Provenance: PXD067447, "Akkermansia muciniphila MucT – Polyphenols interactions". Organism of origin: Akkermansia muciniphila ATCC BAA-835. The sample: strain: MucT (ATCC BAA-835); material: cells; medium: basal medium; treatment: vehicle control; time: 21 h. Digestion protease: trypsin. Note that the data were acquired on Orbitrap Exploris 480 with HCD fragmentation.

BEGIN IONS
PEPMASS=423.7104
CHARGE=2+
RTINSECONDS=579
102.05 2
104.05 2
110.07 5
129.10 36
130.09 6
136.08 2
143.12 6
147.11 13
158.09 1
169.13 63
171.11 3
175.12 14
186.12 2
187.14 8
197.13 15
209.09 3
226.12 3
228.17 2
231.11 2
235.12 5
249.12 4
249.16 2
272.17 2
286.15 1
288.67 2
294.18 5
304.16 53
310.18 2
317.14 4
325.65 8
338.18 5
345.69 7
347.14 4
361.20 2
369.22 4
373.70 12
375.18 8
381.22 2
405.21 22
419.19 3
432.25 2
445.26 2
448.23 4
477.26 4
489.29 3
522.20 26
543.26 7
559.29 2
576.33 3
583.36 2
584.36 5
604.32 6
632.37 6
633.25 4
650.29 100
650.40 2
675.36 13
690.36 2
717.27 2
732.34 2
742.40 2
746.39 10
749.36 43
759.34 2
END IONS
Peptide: PVKCDER - 99%
Error: -0.3 ppm | Share of listed intensity explained: 60% | Bond coverage: 6 of 6 | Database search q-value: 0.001 | Observed mass: 845.406 Da
Peak labels:
| m/z | ion |
|---|---|
| 650.29 | y5 |
| 169.13 | a2 |
| 304.16 | y2 |
| 749.36 | y6 |
| 522.20 | y4 |
| 197.13 | b2 |
| 175.12 | y1 |
| 375.18 | y6(2+) |
| 325.65 | y5(2+) |
| 543.26 | b5 |
| 347.14 | int KCD |
| 317.14 | y5-NH3(2+) |
| 419.19 | y3 |
| 228.17 | int VK |
| 732.34 | y6-NH3 |
| 102.05 | immonium E |
| 286.15 | y2-H2O |
| 158.09 | y1-NH3 |